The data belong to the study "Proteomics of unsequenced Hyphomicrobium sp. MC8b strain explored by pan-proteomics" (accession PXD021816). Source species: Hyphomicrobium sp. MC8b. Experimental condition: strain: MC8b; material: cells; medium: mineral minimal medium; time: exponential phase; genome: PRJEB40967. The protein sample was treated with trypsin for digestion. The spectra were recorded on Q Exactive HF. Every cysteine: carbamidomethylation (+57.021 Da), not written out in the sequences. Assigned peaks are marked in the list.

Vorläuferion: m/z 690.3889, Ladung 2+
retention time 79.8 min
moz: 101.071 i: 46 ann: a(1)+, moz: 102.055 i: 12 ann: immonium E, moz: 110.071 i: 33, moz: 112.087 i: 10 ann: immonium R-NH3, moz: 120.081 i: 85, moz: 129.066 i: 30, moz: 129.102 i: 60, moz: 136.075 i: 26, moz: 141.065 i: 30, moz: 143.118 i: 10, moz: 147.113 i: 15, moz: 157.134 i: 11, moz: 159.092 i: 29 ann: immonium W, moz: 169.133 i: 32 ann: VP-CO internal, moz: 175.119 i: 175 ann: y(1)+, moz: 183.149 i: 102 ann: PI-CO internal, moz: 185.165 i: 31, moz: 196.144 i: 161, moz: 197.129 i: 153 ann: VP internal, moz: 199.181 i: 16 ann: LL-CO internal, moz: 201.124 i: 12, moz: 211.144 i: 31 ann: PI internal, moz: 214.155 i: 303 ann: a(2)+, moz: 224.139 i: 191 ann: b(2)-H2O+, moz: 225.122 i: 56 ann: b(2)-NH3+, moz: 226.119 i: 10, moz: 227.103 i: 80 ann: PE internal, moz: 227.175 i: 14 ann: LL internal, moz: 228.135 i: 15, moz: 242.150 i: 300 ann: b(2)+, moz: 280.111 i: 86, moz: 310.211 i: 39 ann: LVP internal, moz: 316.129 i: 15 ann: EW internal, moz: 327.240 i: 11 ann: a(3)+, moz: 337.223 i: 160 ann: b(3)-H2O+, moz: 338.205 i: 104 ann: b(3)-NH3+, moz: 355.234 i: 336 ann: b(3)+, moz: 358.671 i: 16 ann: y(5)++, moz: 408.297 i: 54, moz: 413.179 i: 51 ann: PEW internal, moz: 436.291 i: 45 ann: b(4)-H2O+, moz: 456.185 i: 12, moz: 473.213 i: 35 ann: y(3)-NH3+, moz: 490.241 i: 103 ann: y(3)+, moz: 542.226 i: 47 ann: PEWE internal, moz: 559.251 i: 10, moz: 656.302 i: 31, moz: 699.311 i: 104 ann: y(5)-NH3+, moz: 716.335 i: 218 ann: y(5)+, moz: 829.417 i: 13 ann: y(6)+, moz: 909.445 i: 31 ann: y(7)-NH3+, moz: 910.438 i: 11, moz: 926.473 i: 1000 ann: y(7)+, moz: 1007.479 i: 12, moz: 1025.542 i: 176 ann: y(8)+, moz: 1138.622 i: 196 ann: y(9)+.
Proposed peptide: QLLVPIPEWER, probability 99%
Formula: C65H102N16O17
Mass error: +1.7 ppm
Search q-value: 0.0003